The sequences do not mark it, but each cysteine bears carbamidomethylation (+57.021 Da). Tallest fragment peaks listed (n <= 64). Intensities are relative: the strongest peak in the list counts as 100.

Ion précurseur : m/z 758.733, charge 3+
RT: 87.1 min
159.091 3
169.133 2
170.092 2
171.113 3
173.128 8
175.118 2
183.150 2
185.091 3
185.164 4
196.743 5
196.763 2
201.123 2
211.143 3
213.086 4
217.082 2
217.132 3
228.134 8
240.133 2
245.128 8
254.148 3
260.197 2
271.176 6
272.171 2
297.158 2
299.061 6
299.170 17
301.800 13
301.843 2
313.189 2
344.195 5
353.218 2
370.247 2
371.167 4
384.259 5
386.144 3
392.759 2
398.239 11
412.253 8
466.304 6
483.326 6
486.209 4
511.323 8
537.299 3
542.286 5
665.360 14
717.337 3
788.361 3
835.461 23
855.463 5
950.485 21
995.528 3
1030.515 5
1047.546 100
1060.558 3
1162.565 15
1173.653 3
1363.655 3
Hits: {"LGGALVVNMGTVDPDGLQNYLK": "high, 99%"}
Modifications: none
Calculated monoisotopic mass: 2273.1726 Da
Matched intensity: 67%
Bonds covered: 13 of 21
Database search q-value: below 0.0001
Taxon: Sordaria macrospora
Measured neutral mass: 2273.177 Da
Residues the ladder does not order: L1-G2, V7-M9, G10-V12, G16-L17, N19-Y20, L21-K22
What each peak is: {"171.11": "b2", "173.13": "TV-CO internal", "185.09": "DP-CO internal", "201.12": "TV internal", "213.09": "DP internal", "228.13": "b3", "260.20": "y2", "271.18": "a4", "299.17": "b4", "384.26": "a5", "412.25": "b5", "483.33": "a6", "511.32": "b6", "537.30": "y4", "665.36": "y5", "835.46": "y7", "855.46": "b9", "950.49": "y8", "995.53": "b11-H2O", "1030.52": "y9-NH3", "1047.55": "y9", "1162.57": "y10"}

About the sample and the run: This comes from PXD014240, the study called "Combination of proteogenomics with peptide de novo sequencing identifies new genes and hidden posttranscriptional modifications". The specimen is from Sordaria macrospora. The digestion used trypsin.